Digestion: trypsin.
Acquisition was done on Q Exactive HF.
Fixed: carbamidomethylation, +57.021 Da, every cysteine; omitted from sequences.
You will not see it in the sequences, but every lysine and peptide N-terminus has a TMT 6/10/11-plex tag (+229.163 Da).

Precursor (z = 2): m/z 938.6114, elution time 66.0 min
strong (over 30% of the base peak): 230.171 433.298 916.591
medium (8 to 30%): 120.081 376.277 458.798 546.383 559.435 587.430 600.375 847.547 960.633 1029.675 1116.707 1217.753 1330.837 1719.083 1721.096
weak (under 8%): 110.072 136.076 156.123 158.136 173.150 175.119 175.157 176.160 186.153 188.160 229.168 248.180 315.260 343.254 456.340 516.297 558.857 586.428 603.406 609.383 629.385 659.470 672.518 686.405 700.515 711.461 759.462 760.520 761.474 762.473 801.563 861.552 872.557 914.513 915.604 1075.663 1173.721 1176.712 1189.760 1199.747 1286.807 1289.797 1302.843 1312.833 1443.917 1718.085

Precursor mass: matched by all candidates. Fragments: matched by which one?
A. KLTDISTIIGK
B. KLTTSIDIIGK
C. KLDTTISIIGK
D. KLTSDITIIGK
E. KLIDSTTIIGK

Answer: A (KLTDISTIIGK).

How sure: almost certain
Marked peaks: 230.171 = intact tag; 376.277 = y1+; 433.298 = y2+; 546.383 = y3+; 558.857 = b6++; 559.435 = a1+; 587.430 = b1+; 600.375 = b7-H2O++; 609.383 = b7++; 659.470 = y4+; 672.518 = a2+; 700.515 = b2+; 760.520 = y5+; 801.563 = b3+; 847.547 = y6+; 916.591 = b4+; 960.633 = y7+; 1029.675 = b5+; 1075.663 = y8+; 1116.707 = b6+; 1176.712 = y9+; 1189.760 = a7+; 1199.747 = b7-H2O+; 1217.753 = b7+; 1289.797 = y10+; 1302.843 = a8+; 1312.833 = b8-H2O+; 1330.837 = b8+; 1443.917 = b9+